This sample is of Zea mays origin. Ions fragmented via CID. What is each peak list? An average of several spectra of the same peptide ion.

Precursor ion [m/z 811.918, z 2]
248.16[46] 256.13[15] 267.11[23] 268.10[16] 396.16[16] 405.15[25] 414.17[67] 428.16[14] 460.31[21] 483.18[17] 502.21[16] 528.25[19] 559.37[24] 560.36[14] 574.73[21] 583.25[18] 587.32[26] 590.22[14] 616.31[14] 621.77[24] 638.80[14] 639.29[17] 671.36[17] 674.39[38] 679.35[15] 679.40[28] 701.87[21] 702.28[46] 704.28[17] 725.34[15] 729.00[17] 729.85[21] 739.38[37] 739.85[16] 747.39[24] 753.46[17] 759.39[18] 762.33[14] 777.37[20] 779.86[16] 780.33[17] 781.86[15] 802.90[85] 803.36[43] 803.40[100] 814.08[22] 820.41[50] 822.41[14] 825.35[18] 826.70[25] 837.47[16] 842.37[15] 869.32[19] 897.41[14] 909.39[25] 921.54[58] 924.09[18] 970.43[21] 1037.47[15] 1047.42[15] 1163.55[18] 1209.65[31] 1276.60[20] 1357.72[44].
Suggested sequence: EHFSSNPHQVIVTK
Confidence in the match: 99%
Mods: none; Formula: C72H111N21O22; Calculated monoisotopic mass: 1621.8213 Da; Intensity explained: 48%
Marked peaks:
248.16 → y2
267.11 → b2
396.16 → b3-H2O
414.17 → b3
460.31 → y4
483.18 → b4-H2O
559.37 → y5
638.80 → b11(2+)
639.29 → b11(2+)+i
674.39 → PHQVIV internal
679.35 → b12-H2O(2+)
702.28 → b6
729.85 → b13-H2O(2+)
747.39 → y13(2+)
802.90 → p-H2O(2+)
803.40 → p-NH3(2+)
921.54 → y8
1047.42 → b9-NH3
1163.55 → b10
1209.65 → y11
1276.60 → b11
1357.72 → b12-H2O